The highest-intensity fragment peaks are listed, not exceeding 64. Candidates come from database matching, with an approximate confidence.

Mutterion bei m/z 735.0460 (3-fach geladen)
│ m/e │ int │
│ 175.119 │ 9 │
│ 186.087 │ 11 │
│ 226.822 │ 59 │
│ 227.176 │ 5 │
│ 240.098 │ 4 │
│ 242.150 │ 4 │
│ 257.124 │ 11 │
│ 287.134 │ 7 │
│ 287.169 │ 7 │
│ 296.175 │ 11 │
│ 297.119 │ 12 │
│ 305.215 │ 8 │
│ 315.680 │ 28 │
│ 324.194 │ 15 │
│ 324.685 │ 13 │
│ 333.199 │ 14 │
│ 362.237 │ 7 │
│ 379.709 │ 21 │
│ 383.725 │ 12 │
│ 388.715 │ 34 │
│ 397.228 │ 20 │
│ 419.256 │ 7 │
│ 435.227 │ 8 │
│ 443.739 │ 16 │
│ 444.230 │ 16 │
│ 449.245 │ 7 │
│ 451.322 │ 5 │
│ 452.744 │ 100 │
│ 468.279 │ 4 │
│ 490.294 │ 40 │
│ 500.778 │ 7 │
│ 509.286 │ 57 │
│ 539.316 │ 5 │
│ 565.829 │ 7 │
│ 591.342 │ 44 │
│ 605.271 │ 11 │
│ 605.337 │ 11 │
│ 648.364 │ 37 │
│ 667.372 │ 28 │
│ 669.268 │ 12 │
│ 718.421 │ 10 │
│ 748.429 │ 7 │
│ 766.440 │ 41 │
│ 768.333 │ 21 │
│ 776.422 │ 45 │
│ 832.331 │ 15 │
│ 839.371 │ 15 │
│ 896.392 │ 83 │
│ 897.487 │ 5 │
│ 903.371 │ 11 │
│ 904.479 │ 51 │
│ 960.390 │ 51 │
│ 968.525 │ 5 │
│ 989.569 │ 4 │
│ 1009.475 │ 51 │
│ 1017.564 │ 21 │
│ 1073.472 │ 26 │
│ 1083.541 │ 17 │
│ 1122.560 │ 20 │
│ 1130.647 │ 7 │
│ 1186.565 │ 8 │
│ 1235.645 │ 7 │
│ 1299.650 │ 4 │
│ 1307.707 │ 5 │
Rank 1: (+304.21)-GQTGQQLLLGAYSEM(+15.99)MR
Certainty: 50%
Other possibilities: (+304.21)-GQTGQQLLLGAYSEMM(+15.99)R, 45%
The site of the modification is ambiguous.
From protein: succinate dehydrogenase (sdhA, Q6MRQ0)
Protein positions: 162-178
Protein's organism: Bdellovibrio bacteriovorus
Observed mass: 2202.116 Da
Annotation (best match): 175.12: y1+; 669.27: y5+; 832.33: y6+; 903.37: y7+; 960.39: y8+; 1073.47: y9+; 1186.57: y10+; 1299.65: y11+; 362.24: b1+; 490.29: b2+; 591.34: b3+; 648.36: b4+; 776.42: b5+; 904.48: b6+; 1017.56: b7+; 1130.65: b8+; 605.27: y5-CH4SO+; 768.33: y6-CH4SO+; 839.37: y7-CH4SO+; 896.39: y8-CH4SO+; 1009.48: y9-CH4SO+; 1122.56: y10-CH4SO+; 1235.65: y11-CH4SO+; 748.43: a5+; 989.57: a7+; 242.15: int(LGA); 287.13: int(QTG); 305.22: tag ion

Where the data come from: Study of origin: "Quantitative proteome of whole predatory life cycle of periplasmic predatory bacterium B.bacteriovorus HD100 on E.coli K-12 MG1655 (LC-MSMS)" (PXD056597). The sample was obtained from Bdellovibrio bacteriovorus HD100. Conditions of this sample: strain: HD100 and K-12 MG1655; material: cell pellet; genotype: wild type; medium: Ca/HEPES buffer. The peptides come from proteins digested with trypsin. Instrument = Orbitrap Fusion Lumos.